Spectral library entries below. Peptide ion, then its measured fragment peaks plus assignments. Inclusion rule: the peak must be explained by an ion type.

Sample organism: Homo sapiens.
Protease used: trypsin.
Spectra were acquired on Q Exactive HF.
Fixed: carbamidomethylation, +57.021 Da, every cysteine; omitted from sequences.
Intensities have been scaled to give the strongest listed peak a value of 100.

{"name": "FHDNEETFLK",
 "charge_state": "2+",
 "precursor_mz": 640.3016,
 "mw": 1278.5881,
 "mzs": [102.0553, 110.0715, 120.0809, 129.1023, 130.0863, 147.1128, 242.1870, 249.1236, 253.0940, 257.1393, 260.1969, 285.1346, 359.1193, 382.1523, 400.1606, 407.2662, 488.1599, 496.1800, 508.3140, 557.7587, 566.7672, 631.2936, 631.7927, 637.3536, 643.2468, 766.3950, 772.2877, 855.3247, 873.3340, 880.4394, 977.4559, 995.4661, 1002.3918, 1020.4059, 1133.5012],
 "intensities": [3, 50, 54, 48, 33, 55, 5, 3, 9, 31, 23, 100, 3, 4, 14, 11, 4, 3, 14, 3, 41, 3, 3, 6, 5, 5, 8, 15, 16, 16, 6, 64, 7, 11, 6],
 "label": ["imm. E", "imm. H", "imm. F", "y1-H2O", "y1-NH3", "y1", "y2-H2O", "internal TF", "internal HD", "a2", "y2", "b2", "internal DNE", "b3-H2O", "b3", "y3", "internal DNEE", "internal HDNE", "y4", "y9-H2O^2", "y9^2", "p-H2O^2", "p-NH3^2", "y5", "b5", "y6", "b6", "b7-H2O", "b7", "y7", "y8-H2O", "y8", "b8-H2O", "b8", "b9"]}
Probability correct: 99%